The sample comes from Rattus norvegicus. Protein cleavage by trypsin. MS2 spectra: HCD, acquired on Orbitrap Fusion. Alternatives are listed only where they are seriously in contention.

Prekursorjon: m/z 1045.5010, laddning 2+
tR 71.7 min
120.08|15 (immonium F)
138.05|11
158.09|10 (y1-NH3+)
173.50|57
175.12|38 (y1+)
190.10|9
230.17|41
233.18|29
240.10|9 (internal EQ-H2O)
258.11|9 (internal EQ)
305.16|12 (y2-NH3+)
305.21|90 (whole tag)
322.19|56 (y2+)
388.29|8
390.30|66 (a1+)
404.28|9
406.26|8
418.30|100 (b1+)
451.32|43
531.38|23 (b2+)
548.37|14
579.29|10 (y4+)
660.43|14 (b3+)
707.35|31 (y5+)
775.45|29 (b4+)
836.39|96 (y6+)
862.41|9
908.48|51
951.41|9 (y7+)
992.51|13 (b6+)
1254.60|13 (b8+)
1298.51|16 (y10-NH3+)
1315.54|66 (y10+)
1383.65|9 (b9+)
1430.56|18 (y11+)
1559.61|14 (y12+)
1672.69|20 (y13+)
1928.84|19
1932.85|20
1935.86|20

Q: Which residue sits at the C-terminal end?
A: That is arginine (R).

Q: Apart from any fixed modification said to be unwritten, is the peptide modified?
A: Yes, modified as follows: a TMTpro tag on the N-terminus and carbamidomethylation on C5.

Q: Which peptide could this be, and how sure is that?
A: {"(tmtpro)-ILEDC(cam)GFDEQQEFR": "high, 90%"}

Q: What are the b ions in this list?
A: b1, b2, b3, b4, b6, b8 and b9.

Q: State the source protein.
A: TBC1 domain family member 4 (Tbc1d4, D3ZGN0), residues 308 to 321.